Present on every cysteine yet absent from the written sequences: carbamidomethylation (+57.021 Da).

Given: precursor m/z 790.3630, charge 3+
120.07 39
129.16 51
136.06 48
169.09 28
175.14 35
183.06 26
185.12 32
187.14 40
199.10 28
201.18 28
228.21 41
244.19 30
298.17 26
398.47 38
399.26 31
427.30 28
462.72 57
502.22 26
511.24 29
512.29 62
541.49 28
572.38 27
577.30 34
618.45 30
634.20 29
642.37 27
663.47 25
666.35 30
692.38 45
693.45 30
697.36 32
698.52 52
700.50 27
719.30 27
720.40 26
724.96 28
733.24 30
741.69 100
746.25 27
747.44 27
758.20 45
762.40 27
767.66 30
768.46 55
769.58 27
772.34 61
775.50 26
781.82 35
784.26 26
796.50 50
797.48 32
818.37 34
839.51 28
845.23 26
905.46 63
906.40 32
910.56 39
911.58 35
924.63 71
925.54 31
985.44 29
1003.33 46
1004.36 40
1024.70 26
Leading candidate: WRPSIGVQVETISDS[+79.9663]DTENR
Est. probability: 75%
Not ruled out: WRPSIGVQVETISDSDT[+79.9663]ENR, probability 20%
Localization is not certain.
Measured neutral mass: 2368.067 Da
Ions assigned under the best match:
175.14	y1
634.20	y5
1003.33	y8
697.36	b6
796.50	b7
924.63	b8
462.72	b8++
512.29	b9++
577.30	b10++
818.37	y7-H3PO4
905.46	y8-H3PO4
985.44	y8-H2O
502.22	y4-NH3 or y8++
758.20	precursor-H3PO4+++
797.48	b7 isotope
906.40	y8-H3PO4 isotope
925.54	b8 isotope

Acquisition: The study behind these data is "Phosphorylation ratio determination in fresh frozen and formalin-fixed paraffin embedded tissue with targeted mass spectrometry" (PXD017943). Sample: Homo sapiens. The sample: material: fresh frozen brain tissue; clinical group: normal brain. The measurements were made on Orbitrap Fusion Lumos. Fragment tolerance: 0.5 m/z.